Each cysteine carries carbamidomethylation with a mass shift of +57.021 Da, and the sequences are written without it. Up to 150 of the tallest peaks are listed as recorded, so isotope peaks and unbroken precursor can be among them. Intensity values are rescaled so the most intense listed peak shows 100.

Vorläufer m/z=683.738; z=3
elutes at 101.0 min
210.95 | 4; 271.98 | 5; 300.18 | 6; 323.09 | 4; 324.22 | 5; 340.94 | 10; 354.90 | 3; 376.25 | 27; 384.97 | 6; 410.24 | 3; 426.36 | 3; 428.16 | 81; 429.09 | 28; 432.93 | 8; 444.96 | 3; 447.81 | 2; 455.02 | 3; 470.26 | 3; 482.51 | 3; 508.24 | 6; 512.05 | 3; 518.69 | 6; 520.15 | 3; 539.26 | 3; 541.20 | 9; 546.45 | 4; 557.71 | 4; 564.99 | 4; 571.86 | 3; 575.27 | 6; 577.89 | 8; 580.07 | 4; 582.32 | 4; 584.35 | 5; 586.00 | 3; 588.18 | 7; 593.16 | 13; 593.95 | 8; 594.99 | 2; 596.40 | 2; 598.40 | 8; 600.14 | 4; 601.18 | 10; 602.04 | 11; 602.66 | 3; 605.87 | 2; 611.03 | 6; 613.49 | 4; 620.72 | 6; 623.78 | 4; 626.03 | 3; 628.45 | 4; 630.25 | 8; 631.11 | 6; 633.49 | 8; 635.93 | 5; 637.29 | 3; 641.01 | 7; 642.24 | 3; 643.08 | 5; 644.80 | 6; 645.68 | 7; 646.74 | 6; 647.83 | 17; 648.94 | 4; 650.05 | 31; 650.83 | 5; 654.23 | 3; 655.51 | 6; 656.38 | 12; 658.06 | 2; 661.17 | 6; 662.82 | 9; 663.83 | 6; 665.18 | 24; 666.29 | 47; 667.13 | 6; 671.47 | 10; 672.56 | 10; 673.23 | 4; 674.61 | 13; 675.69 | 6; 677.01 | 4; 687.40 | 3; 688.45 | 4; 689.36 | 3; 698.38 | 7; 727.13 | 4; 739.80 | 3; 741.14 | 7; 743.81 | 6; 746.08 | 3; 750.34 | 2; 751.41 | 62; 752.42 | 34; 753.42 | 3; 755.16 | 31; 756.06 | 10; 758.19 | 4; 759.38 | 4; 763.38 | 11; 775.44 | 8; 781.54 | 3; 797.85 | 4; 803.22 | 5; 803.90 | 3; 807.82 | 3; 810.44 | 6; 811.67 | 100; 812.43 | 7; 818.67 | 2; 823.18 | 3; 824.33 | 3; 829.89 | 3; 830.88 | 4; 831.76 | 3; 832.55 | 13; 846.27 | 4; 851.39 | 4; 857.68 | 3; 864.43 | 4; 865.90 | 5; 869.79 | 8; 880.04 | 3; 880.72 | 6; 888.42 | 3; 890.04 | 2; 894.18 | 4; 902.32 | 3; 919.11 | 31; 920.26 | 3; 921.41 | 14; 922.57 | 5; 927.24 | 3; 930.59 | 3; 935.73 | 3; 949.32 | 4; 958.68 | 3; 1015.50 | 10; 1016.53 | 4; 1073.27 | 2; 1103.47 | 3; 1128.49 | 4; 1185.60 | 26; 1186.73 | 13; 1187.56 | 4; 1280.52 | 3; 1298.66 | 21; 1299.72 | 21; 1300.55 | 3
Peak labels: 811.67 is b15^2+ or y15^2+, 428.16 is y4, 751.41 is y7, 752.42 is y7 isotope, 919.11 is y17^2+, 755.16 is b14^2+, 650.05 is b12^2+, 429.09 is y4 isotope, 376.25 is y7^2+, 1185.60 is b11, 1299.72 is b12 isotope, 1298.66 is b12, 921.41 is y9, 1186.73 is b11 isotope, 593.16 is b11^2+, 1015.50 is b9, 541.20 is y5, 432.93 is y8^2+, 922.57 is y9 isotope, 1128.49 is b10, 864.43 is y8, 1016.53 is b9 isotope, 687.40 is b6
Best match: LVVDFIAQELGLPLLPPSK (prob. 99%)
Modified residues: none
Elemental formula: C98H161N21O26
Bonds covered: 8 of 18
Order not fixed by the main ion series: L1-V2, V3-I6, A7-E9, P13-L14, P16-K19

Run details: The peptides result from digestion with trypsin. The experiment used CID for fragmentation. Low-resolution MS/MS; allow 0.5 m/z on fragment masses.